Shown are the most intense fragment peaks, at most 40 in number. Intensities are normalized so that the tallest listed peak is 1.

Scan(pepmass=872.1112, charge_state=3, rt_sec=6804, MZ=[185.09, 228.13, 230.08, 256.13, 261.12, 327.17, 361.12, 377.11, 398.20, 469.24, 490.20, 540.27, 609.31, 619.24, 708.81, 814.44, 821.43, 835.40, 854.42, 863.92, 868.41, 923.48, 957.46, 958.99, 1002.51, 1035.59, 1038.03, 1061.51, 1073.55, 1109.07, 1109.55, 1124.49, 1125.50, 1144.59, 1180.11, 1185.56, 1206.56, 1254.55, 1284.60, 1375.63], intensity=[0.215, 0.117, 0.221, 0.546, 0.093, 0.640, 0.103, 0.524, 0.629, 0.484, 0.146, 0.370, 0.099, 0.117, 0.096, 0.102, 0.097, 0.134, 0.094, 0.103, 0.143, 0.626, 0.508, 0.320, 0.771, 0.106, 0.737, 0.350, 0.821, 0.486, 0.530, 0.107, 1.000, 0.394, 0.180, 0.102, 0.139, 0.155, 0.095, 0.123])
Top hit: [Acetyl]-AAAAAAAASAPQQLSDEELFSQLRR
Reliability: high
Alternative assignments: -
PTMs: acetylation on the N-terminus
Molecular formula: C111H180N34O39
Theoretical neutral mass: 2613.3147 Da
Precursor error: -1.1 ppm
Bonds covered: 9 of 24
Observed mass: 2613.312 Da
Identified fragments:
y15 2+ 923.48
y16 2+ +A 958.99
y17 2+ +S 1002.51
y18 2+ +A 1038.03
y19 2+ +A 1073.55
y20 2+ +A 1109.07
y21 2+ +A 1144.59
y22 2+ +A 1180.11
b2 +[Acetyl]-AA 185.09
b3 +A 256.13
b4 +A 327.17
b5 +A 398.20
b6 +A 469.24
b7 +A 540.27
a3 228.13

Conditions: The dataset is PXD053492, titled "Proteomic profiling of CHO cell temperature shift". The biological material was derived from Cricetulus griseus. Sample conditions: strain: CHO-K1 (monoclonal antibody producing); material: cells; medium: SFM-II; treatment: 37 °C (no shift). Digestion: trypsin. The mass spectrometer used was Orbitrap Eclipse, with HCD as the fragmentation method.